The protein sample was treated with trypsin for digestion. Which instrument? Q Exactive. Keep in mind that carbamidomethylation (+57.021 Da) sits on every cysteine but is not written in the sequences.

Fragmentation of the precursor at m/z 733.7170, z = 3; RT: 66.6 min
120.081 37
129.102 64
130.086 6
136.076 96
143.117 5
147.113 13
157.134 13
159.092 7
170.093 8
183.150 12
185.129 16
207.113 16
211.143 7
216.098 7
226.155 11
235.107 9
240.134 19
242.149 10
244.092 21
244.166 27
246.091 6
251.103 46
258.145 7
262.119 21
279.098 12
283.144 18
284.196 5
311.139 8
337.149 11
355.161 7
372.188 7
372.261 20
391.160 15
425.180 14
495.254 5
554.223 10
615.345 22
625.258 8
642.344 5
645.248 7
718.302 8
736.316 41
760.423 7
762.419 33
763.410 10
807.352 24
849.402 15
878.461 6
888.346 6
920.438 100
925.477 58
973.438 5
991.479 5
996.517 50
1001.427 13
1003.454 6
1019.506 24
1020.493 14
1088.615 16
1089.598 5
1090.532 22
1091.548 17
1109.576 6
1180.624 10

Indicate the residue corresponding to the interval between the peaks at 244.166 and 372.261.
The gap is 128.095, which matches lysine (K), residue mass 128.095.

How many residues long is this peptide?
Number of residues: 19.

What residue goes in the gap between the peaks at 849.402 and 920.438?
Gap 71.036: alanine (A), residue mass 71.037.

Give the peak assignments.
147.113: y1, 244.166: y2, 372.261: y3, 615.345: y5, 762.419: y6, 925.477: y7, 996.517: y8, 279.098: b2, 736.316: b6, 849.402: b7, 920.438: b8, 1019.506: b9, 129.102: y1-18, 130.086: y1-17, 226.155: y2-18, 242.149: y4-18(2+), 718.302: b6-18, 251.103: a2, 157.134: IA-28 internal, 185.129: IA internal, 207.113: AY-28 internal, 216.098: NE-28 internal, 235.107: AY internal, 240.134: EK-18 internal, 244.092: NE internal, 258.145: EK internal, 262.119: FN internal, 283.144: YF-28 internal, 284.196: VIA internal, 311.139: YF internal, 372.188: NEK internal, 391.160: FNE internal, 425.180: YFN internal, 554.223: YFNE internal, 120.081: Imm-F, 136.076: Imm-Y

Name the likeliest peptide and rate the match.
DYDDKVIAVALAYFNEKPK, near certain